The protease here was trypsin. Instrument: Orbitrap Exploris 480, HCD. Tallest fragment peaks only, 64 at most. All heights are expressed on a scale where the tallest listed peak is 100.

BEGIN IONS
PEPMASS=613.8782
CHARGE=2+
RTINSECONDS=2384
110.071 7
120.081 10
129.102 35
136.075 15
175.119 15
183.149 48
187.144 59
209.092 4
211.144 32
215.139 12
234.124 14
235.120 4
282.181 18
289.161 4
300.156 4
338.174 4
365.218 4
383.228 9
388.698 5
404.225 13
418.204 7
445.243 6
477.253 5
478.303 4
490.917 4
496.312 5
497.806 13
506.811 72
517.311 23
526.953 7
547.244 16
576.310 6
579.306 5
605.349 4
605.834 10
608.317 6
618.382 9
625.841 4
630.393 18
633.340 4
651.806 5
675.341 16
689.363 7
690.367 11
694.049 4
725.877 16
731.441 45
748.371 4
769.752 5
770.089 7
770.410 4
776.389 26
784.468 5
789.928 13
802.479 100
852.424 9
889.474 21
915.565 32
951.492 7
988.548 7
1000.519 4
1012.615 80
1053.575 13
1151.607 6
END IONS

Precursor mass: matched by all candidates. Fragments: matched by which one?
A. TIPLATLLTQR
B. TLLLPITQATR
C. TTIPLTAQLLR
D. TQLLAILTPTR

Option A, TIPLATLLTQR. Match counts for b and y ions: 11 for A, 5 for B, 1 for C and 1 for D.

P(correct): 0.99
Peak identities: 175.119 y1 | 183.149 internal-IP-CO | 187.144 a2 | 211.144 internal-IP | 215.139 b2 | 282.181 internal-PLA | 383.228 internal-PLAT | 404.225 y3 | 478.303 b5-H2O | 496.312 b5 | 497.806 y9-H2O 2+ | 506.811 y9 2+ | 517.311 y4 | 630.393 y5 | 731.441 y6 | 784.468 y7-H2O | 802.479 y7 | 915.565 y8 | 1012.615 y9
Likely co-fragmented peptide: NFKAEVYVLTKEEGGR, charge 3, m/z 613.99; its peaks: 289.161 y3 | 418.204 y4 | 547.244 y5 | 675.341 y6 | 689.363 b6 | 776.389 y7 | 852.424 b7 | 889.474 y8 | 951.492 b8 | 988.548 y9 | 1151.607 y10